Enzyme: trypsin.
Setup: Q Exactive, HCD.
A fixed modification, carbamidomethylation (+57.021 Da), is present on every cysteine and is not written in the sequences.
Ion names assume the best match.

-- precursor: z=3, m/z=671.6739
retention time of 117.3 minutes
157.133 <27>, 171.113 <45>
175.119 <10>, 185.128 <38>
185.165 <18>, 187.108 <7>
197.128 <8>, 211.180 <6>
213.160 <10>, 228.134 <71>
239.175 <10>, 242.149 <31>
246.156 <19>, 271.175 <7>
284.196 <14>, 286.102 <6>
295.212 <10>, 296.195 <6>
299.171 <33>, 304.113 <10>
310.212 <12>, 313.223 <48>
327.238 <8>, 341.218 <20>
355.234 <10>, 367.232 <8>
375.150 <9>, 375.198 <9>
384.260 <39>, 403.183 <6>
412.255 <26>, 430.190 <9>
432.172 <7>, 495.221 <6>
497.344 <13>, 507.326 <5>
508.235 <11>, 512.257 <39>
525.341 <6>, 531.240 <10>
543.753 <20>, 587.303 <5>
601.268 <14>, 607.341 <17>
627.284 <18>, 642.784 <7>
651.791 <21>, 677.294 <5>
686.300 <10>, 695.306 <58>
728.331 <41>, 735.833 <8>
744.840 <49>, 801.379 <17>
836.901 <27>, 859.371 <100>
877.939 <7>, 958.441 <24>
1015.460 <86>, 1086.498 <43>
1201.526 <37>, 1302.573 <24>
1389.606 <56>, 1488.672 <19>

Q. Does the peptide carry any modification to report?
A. No, nothing to report.

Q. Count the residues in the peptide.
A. 20 residues.

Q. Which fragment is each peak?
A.
- 175.119: y1
- 246.156: y2
- 375.198: y3
- 512.257: y4
- 627.284: y5
- 728.331: y6
- 859.371: y7
- 430.190: y7^2
- 958.441: y8
- 1015.460: y9
- 508.235: y9^2
- 1086.498: y10
- 543.753: y10^2
- 1201.526: y11
- 601.268: y11^2
- 1302.573: y12
- 651.791: y12^2
- 1389.606: y13
- 695.306: y13^2
- 1488.672: y14
- 744.840: y14^2
- 801.379: y15^2
- 836.901: y16^2
- 171.113: b2
- 228.134: b3
- 341.218: b4
- 412.255: b5
- 525.341: b6
- 642.784: y12-18^2
- 686.300: y13-18^2
- 735.833: y14-18^2
- 507.326: b6-18
- 313.223: a4
- 384.260: a5
- 497.344: a6
- 157.133: IA-28 internal
- 185.128: IA internal
- 185.165: IV-28 internal
- 187.108: VS internal
- 213.160: IV internal
- 242.149: GIA internal
- 284.196: LGI internal
- 286.102: STD-18 internal
- 304.113: STD internal
- 355.234: LGIA internal
- 375.150: STDA internal
- 403.183: VSTD internal

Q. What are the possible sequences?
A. GLGIAIVSTDAGVMTDHEAR (confidence 99%)

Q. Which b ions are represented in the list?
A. b2, b3, b4, b5 and b6.

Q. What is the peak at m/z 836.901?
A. m/z 836.901 = y16^2; the last 16 residues (AIVSTDAGVMTDHEAR), charge 2+.

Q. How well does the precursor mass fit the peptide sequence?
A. Computed m/z 671.6738, giving +0.1 ppm error.

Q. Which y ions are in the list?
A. y1, y2, y3, y4, y5, y6, y7, y8, y9, y10, y11, y12, y13, y14, y15 and y16.